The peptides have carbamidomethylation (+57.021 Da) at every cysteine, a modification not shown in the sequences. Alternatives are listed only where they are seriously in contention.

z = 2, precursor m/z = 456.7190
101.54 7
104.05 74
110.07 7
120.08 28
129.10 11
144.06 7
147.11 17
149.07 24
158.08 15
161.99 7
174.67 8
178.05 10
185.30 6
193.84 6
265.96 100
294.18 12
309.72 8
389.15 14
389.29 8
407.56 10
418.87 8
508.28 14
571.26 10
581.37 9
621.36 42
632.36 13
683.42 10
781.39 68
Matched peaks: 104.05 imm. M, 120.08 imm. F, 129.10 y1-H2O, 147.11 y1, 294.18 y2, 389.15 internal CLD, 508.28 y4, 621.36 y5, 781.39 y6
Ranking:
1. MCLDVFK (prob. 99%)
Chemical formula: C40H65N9O11S2
Share of listed intensity explained: 51%
Bond coverage: 5 of 6
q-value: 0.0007
Taxon: Homo sapiens
Measured neutral mass: 911.423 Da
Stretches of unproven order: D4-V5

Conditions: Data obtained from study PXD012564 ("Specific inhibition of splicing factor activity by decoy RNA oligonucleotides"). Sample species: Homo sapiens. Experimental condition: strain: HEK293; material: nuclear extract; extract: biotinylated RNA oligonucleotide pull-down. The proteins had been digested by trypsin. The measurements were made on Q Exactive. The software merged each recognised isotope cluster into one peak at charge 1.